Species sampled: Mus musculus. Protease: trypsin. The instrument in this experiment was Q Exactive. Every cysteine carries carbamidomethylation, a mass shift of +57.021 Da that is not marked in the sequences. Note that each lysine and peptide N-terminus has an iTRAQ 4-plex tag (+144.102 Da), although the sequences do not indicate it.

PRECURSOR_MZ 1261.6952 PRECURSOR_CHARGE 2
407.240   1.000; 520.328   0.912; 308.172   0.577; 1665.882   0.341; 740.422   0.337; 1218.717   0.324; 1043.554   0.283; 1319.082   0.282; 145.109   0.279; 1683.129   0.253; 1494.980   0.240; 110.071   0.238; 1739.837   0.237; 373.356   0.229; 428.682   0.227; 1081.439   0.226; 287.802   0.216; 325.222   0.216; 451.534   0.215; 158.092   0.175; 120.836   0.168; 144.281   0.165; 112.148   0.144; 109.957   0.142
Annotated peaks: 407.240 [b2]; 520.328 [b3]; 308.172 [b1]; 1665.882 [y17]; 740.422 [b13²⁺]; 1043.554 [y10]; 145.109 [tag ion]; 110.071 [immonium H]; 158.092 [y1-NH3]
Possible sequences: {"YVIHTVGPIAVGQPTASQAAELR": "about even, 60%", "other": "about even, 40%"}
Observed mass: 2521.376 Da